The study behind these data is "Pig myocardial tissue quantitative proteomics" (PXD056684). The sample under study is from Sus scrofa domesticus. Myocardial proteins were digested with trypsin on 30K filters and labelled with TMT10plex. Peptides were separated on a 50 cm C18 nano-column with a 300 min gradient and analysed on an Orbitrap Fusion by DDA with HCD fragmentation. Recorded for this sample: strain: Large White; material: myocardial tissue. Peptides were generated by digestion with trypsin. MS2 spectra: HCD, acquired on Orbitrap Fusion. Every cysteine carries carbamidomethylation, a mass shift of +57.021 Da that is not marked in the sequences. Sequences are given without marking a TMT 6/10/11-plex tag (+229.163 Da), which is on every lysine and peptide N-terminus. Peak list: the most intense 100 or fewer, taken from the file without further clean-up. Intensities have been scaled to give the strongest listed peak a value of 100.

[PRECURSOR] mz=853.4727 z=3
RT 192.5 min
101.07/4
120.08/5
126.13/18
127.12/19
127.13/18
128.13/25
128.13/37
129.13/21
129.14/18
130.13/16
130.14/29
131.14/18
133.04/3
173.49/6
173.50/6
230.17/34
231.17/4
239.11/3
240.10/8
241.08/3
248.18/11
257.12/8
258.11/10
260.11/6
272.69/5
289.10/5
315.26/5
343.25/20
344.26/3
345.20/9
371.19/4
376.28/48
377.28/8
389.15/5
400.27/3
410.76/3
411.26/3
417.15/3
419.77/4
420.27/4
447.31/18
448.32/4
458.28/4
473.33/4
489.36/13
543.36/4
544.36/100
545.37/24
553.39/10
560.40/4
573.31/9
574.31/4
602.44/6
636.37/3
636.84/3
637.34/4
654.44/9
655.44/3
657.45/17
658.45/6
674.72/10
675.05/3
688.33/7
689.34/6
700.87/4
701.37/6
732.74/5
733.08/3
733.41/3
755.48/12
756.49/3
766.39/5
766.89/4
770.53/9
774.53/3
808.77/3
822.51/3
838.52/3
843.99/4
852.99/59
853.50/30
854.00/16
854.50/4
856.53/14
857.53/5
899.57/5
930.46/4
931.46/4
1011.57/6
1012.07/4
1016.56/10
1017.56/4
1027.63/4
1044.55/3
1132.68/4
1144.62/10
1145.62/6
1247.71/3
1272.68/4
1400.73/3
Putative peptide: LPLTTTCQQQMQELLPAK
How sure: 0.99
Modified residues: only the fixed ones; Calculated mass: 2557.4014 Da; Error: -2.0 ppm; Explained intensity: 68%; Bond coverage: 16 of 17; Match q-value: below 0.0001
What each peak is: 101.07 [Q immonium] | 126.13 [tag reporter] | 127.12 [tag reporter] | 127.13 [tag reporter] | 128.13 [tag reporter] | 128.13 [tag reporter] | 129.13 [tag reporter] | 129.14 [tag reporter] | 130.13 [tag reporter] | 130.14 [tag reporter] | 131.14 [tag reporter] | 133.04 [C(cam) immonium] | 230.17 [whole tag] | 231.17 [whole tag iso1] | 240.10 [int QE-H2O] | 257.12 [int QQ] | 258.11 [int QE] | 260.11 [int QM] | 272.69 [y3++] | 289.10 [int CQ] | 315.26 [a1] | 343.25 [b1] | 344.26 [b1 iso1] | 371.19 [int QEL] | 376.28 [y1] | 377.28 [y1 iso1] | 389.15 [int MQE] | 417.15 [int CQQ] | 447.31 [y2] | 448.32 [y2 iso1] | 544.36 [y3] | 545.37 [y3 iso1] | 553.39 [b3] | 654.44 [b4] | 655.44 [b4 iso1] | 657.45 [y4] | 658.45 [y4 iso1] | 755.48 [b5] | 756.49 [b5 iso1] | 770.53 [y5] | 838.52 [b6-H2O] | 856.53 [b6] | 857.53 [b6 iso1] | 899.57 [y6] | 1016.56 [b7] | 1017.56 [b7 iso1] | 1027.63 [y7] | 1144.62 [b8] | 1145.62 [b8 iso1] | 1272.68 [b9] | 1400.73 [b10]
Another precursor seems to contribute: DIDDLELTLAK, charge 2, m/z 852.49; its peaks: 458.28 [b2] | 560.40 [y3] | 573.31 [b3] | 688.33 [b4] | 774.53 [y5] | 930.46 [b6]